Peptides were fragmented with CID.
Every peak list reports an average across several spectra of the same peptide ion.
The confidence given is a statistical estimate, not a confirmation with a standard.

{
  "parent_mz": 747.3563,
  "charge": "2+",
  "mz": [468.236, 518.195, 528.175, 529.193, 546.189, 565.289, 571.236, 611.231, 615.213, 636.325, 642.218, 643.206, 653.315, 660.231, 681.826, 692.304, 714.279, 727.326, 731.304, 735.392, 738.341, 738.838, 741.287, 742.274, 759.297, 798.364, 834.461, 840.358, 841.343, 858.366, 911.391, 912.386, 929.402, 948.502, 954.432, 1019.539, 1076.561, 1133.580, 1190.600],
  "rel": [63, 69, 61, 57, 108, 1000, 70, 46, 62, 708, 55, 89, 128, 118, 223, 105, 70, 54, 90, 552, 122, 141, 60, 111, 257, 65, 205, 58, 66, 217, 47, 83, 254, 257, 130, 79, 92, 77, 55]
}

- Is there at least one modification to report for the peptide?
  Yes, the peptide is modified: deamidation on N3.

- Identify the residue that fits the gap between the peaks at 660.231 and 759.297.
  The gap is 99.066, which matches valine (V), residue mass 99.068.

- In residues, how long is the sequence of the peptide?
  Peptide length = 16 residues.

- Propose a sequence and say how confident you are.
  MGN(+0.98)GGGANVVAPGYTK
Match probability: 0.99

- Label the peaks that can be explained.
  468.236 = y4; 565.289 = y5; 636.325 = y6; 735.392 = y7; 834.461 = y8; 948.502 = y9; 1019.539 = y10; 1076.561 = y11; 1133.580 = y12; 1190.600 = y13; 653.315 = y14(2+); 681.826 = y15(2+); 546.189 = b7; 660.231 = b8; 759.297 = b9; 858.366 = b10; 929.402 = b11; 528.175 = b7-H2O; 642.218 = b8-H2O; 643.206 = b8-NH3; 741.287 = b9-H2O; 742.274 = b9-NH3; 840.358 = b10-H2O; 841.343 = b10-NH3; 911.391 = b11-H2O; 518.195 = a7; 731.304 = a9; 738.341 = p-H2O(2+); 738.838 = p-NH3(2+)

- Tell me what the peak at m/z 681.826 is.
  At m/z 681.826: y15(2+), corresponding to the last 15 residues (GNGGGANVVAPGYTK), charge 2+.